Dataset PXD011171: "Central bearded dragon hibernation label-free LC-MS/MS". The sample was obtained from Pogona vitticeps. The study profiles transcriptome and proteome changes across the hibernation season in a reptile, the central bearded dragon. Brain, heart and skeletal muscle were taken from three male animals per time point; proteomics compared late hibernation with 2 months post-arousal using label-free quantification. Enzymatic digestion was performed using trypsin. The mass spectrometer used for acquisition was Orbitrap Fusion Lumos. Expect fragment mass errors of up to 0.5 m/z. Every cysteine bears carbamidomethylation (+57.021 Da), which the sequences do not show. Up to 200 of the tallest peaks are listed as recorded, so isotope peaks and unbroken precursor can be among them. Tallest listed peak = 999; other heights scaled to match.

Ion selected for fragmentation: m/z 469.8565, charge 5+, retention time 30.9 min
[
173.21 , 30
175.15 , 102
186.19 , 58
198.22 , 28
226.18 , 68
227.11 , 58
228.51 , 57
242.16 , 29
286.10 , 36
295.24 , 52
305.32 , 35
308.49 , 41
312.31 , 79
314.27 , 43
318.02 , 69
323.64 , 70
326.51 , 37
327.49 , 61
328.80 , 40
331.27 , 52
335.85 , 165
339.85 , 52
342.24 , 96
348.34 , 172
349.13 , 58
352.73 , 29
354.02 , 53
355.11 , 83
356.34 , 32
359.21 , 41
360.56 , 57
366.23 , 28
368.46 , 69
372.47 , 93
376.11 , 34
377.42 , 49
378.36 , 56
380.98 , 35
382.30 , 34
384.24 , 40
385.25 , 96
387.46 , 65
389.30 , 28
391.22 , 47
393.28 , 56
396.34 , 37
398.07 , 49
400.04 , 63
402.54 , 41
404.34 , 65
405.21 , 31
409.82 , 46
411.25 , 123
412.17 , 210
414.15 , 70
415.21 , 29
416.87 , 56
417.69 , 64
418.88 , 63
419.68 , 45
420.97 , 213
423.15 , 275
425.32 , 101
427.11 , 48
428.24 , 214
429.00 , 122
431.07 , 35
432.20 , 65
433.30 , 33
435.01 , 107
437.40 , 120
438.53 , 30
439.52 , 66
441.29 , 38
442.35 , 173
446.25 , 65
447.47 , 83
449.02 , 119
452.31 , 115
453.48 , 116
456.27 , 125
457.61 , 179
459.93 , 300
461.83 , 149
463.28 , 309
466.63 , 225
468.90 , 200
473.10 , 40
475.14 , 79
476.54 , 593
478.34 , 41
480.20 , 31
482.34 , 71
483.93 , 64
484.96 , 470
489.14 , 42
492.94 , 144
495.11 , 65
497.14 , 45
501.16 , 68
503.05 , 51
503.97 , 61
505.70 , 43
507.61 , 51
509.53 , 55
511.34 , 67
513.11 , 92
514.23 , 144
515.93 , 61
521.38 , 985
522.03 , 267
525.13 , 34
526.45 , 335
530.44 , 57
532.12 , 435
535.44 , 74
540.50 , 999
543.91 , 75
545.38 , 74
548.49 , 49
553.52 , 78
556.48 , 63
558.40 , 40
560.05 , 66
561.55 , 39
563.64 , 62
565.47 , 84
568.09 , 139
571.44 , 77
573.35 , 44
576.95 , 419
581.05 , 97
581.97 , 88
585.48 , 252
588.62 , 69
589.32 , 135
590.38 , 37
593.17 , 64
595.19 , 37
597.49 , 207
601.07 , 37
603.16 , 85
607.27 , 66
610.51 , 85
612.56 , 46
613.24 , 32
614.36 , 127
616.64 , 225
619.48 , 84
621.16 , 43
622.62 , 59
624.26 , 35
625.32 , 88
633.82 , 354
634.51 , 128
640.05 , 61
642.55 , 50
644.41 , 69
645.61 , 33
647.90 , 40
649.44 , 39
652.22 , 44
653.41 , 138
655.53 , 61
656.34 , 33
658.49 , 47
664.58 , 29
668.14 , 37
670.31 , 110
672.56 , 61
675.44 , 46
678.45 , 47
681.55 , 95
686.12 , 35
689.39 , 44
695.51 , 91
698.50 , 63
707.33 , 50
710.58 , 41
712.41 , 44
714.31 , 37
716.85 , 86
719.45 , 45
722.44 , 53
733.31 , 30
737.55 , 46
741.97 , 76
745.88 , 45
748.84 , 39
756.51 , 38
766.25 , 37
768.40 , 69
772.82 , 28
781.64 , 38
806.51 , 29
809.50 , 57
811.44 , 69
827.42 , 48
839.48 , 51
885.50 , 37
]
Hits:
1) IGRRPDQQQPQGEGKPIERR: near certain
Modifications: none; Chemical formula: C97H165N37O31; Share of listed intensity explained: 22%; Cleavages seen: 9 of 19; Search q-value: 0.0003; From protein: SERPINE1 mRNA-binding protein 1 isoform X1 (SERBP1, A0A6J0TVA7); Residues: 143-162; Precursor neutral mass: 2344.246 Da
What each peak is: 175.15 y1; 335.85 y5(2+); 348.34 b6(2+); 476.54 b8(2+); 492.94 y8(2+); 521.38 y9(2+); 540.50 b9(2+); 573.35 y4; 585.48 y10(2+); 633.82 y11(2+); 670.31 y5; 681.55 b12(2+); 695.51 b6